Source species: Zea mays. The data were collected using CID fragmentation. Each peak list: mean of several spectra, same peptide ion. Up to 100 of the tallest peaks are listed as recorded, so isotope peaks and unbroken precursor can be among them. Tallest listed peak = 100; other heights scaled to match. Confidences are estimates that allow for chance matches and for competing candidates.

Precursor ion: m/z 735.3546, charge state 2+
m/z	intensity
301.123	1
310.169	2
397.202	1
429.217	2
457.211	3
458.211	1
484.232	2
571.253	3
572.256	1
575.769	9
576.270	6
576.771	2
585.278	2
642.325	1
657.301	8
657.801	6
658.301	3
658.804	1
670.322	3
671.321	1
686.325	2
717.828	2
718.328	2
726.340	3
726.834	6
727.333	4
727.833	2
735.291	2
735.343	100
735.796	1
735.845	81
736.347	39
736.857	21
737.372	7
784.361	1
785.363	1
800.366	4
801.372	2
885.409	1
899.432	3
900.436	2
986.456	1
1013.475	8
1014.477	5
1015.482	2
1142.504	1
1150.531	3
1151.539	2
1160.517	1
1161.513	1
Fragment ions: 735.343 precursor++; 735.845 precursor++ M+1; 736.347 precursor++ M+2; 736.857 precursor++ M+3; 575.769 y10++; 657.301 y11++; 1013.475 y9; 657.801 y11++ M+1; 576.270 y10++ M+1; 726.834 precursor-NH3++; 1014.477 y9 M+1; 800.366 y7; 727.333 precursor-NH3++ M+1; 457.211 b4; 899.432 y8; 571.253 b5; 670.322 b6; 1150.531 y10; 658.301 y11++ M+2; 726.340 precursor-H2O++; 429.217 a4; 576.771 y10++ M+2; 727.833 precursor-NH3++ M+2; 801.372 y7 M+1; 1151.539 y10 M+1; 484.232 y4; 900.436 y8 M+1; 1015.482 y9 M+2; 686.325 y6; 310.169 y2; 585.278 y5; 397.202 y3; 301.123 YH internal; 784.361 b7; 458.211 b4 M+1; 671.321 b6 M+1; 572.256 b5 M+1; 785.363 b7 M+1; 642.325 a6; 658.804 y11++ M+3; 1160.517 b11; 1161.513 b11 M+1; 986.456 b9; 1142.504 b11-H2O; 885.409 b8
Candidate peptides:
1) GVYHNVNTTSSYK - firm
PTMs: none; Share of listed intensity explained: 96%; Cleavages seen: 10 of 12